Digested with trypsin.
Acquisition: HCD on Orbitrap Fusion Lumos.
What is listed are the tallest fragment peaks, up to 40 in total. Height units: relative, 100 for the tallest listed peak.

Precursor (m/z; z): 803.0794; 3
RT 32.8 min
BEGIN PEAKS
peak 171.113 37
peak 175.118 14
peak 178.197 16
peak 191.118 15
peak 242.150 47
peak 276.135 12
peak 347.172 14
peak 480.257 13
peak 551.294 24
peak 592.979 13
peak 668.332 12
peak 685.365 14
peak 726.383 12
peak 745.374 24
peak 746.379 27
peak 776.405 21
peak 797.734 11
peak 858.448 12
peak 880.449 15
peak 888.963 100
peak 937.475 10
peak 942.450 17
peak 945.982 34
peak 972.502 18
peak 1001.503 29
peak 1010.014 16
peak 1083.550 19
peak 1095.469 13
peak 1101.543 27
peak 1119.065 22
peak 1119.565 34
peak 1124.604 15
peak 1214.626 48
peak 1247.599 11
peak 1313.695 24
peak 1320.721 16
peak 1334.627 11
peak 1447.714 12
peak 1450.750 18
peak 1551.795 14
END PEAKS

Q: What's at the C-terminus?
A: R (arginine).

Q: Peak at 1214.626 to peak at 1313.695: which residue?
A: The peaks are 99.069 apart, matching valine (V) with residue mass 99.068.

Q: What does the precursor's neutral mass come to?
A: 2406.216 Da [(m/z − 1.00728) × 3].

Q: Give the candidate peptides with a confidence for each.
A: AVAFQNPQTHVIENLH[Carbamidomethyl]AAAYR
Confidence: 0.90

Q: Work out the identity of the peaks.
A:
m/z 171.113: b2+
m/z 175.118: y1+
m/z 242.150: b3+
m/z 276.135: int. FQ
m/z 347.172: int. AFQ
m/z 480.257: y4+
m/z 551.294: y5+
m/z 745.374: y6+
m/z 746.379: y19+++
m/z 776.405: y13++
m/z 880.449: y15-NH3++
m/z 888.963: y15++
m/z 937.475: y16-NH3++
m/z 945.982: y16++
m/z 972.502: y8+
m/z 1001.503: y17-NH3++
m/z 1010.014: y17++
m/z 1083.550: y18++
m/z 1101.543: y9+
m/z 1119.065: y19++
m/z 1119.565: y19++ M+1
m/z 1214.626: y10+
m/z 1313.695: y11+
m/z 1450.750: y12+
m/z 1551.795: y13+